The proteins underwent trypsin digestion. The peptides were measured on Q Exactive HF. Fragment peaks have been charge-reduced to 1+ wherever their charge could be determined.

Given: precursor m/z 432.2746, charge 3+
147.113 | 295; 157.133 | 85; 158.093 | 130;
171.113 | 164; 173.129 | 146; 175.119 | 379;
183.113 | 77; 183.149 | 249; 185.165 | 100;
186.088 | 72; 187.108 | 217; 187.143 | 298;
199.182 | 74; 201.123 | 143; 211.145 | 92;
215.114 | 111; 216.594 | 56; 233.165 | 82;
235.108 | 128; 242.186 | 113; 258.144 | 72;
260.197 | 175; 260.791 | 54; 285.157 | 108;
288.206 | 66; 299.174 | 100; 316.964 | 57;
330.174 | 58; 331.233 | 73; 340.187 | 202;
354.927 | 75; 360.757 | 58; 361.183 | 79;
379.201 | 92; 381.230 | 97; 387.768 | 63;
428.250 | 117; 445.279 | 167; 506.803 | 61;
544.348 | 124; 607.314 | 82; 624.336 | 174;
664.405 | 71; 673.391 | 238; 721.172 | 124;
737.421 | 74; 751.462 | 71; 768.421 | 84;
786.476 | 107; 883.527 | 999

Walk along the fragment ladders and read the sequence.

The precursor appears at m/z 432.2746 with charge 3+; its neutral mass is 1293.802 Da.

y ions, from the C-terminus, starting at water plus a proton (19.018):
y1 147.113: +128.095 = K
y2 260.197: +113.084 = L/I
y3 331.233: +71.036 = A
y4 445.279: +114.046 = N
y5 544.348: +99.069 = V
y6 673.391: +129.043 = E
y7 786.476: +113.085 = L/I
y8 883.527: +97.051 = P
Remainder from the last y ion to MH+: 411.28 = unidentified residues

Take a proton (1.007) as the start and read the b series from the N-terminus:
b2 171.113: +170.106 = tentatively A + V, or G + L/I, order unknown
b 751.462: +580.349 = unidentified residues

Joining the ladders at b 171.113 and y 883.527: 241.18 = tentatively K + L/I, order unknown

Together the steps give [170.106][241.18]PLEVNALK, with each open stretch written as its mass. Any L could be I.

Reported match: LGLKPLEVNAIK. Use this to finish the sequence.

- LG: calculated 170.106, observed 170.106
- LK: calculated 241.179, observed 241.18
The whole peptide comes to 1293.802 Da, against 1293.802 measured.

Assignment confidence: 99%
Identified fragments: y1 (147.113), b2 (171.113), y2-18 (242.186), y2 (260.197), internal VNA (285.157), internal NAI (299.174), y3 (331.233), internal PLE (340.187), y4-17 (428.250), y4 (445.279), y5 (544.348), internal PLEVNA (624.336), y6 (673.391), b7 (751.462), y7 (786.476), y8 (883.527)